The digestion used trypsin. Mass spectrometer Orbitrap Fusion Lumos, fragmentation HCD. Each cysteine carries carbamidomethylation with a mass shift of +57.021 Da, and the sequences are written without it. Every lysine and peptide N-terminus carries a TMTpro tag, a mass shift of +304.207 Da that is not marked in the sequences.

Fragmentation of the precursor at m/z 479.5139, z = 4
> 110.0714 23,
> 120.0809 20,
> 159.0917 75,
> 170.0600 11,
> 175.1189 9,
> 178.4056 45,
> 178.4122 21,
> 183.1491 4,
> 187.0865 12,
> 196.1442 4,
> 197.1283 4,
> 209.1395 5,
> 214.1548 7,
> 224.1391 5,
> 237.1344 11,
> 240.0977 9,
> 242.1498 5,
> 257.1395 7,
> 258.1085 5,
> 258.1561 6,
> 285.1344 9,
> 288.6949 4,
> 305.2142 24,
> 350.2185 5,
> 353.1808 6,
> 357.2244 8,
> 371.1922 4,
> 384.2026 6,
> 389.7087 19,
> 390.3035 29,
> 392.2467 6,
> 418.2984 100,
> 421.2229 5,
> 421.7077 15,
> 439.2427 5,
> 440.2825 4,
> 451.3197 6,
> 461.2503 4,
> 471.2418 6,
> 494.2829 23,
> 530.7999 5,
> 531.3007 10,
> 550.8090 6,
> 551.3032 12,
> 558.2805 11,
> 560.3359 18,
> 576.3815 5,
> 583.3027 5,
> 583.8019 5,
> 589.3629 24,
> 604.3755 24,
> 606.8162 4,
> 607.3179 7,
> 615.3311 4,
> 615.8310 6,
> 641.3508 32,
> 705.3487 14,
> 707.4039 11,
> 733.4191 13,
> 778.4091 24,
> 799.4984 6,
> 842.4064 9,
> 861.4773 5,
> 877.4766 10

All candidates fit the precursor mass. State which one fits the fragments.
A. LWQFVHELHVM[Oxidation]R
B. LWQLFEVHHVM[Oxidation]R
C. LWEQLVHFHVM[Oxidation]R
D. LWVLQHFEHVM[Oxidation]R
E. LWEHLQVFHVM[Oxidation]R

LWEQLVHFHVM[Oxidation]R, option C. Matches among the b and y ions: 5 for A, 5 for B, 12 for C, 5 for D and 8 for E.

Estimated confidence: 99%
Fragment matches: Imm-H = 110.07, Imm-F = 120.08, Imm-W = 159.09, y1 = 175.12, internal VH-CO = 209.14, internal QL-CO = 214.15, internal VH = 237.13, internal EQ-H2O = 240.10, internal QL = 242.15, internal HF-CO = 257.14, internal EQ = 258.11, y2-CH4SO = 258.16, internal HF = 285.13, cleaved tag = 305.21, internal LVH = 350.22, y5 2+ = 353.18, y3-CH4SO = 357.22, internal EQL = 371.19, internal VHF = 384.20, y6-CH4SO 2+ = 389.71, a1 = 390.30, b1 = 418.30, y3 = 421.22, y6 2+ = 421.71, y7-CH4SO 2+ = 439.24, y7 2+ = 471.24, y4-CH4SO = 494.28, y4 = 558.28, a2 = 576.38, y9-NH3 2+ = 583.30, y9-NH3 2+ M+1 = 583.80, b2 = 604.38, y5-CH4SO = 641.35, y5 = 705.35, b3 = 733.42, y6-CH4SO = 778.41, y6 = 842.41, b4 = 861.48, y7-CH4SO = 877.48